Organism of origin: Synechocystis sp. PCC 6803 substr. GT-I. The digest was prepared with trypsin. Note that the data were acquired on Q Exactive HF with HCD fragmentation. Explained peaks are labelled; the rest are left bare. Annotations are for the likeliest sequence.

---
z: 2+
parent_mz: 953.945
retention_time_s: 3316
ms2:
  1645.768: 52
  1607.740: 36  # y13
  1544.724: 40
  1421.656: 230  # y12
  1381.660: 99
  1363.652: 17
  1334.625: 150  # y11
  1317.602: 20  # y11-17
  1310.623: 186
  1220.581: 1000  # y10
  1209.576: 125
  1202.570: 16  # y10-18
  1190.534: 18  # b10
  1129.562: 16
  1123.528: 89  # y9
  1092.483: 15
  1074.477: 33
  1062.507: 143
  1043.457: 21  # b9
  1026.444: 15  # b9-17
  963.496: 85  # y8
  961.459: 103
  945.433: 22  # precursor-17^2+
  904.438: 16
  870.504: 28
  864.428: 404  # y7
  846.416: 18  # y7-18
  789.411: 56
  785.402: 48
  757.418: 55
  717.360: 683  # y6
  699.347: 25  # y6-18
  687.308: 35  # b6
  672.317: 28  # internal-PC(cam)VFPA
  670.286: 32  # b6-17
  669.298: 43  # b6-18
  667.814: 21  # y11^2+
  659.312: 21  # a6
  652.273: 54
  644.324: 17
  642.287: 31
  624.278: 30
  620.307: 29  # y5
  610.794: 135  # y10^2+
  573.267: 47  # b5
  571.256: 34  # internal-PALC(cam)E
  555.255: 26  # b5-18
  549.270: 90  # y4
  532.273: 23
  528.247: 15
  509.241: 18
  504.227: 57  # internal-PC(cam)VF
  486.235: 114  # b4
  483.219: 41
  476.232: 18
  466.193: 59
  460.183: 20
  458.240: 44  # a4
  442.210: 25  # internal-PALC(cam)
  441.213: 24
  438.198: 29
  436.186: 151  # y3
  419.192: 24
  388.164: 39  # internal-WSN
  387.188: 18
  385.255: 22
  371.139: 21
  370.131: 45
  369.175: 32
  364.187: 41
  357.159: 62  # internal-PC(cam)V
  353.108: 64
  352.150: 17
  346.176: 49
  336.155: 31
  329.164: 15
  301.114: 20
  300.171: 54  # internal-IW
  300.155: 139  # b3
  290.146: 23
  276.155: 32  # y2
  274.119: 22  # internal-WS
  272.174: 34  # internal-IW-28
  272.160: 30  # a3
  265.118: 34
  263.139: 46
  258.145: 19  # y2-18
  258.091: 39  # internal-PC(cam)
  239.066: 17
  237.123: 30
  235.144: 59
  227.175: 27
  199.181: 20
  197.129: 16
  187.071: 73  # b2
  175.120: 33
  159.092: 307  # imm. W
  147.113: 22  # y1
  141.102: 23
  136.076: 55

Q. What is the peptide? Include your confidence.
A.
1. GEIWSNPC(cam)VFPALC(cam)EK (confidence 99%)
Likely also present: YVTYATFTGDASVLEDR (2+, m/z 954.45): y1 175.120, b2 263.139, y2 290.146, b3 364.187, y3 419.192, y4 532.273, y7 789.411, y8 904.438, y9 961.459, y10 1062.507, y11 1209.576, y12 1310.623, y13 1381.660, y14 1544.724, y15 1645.768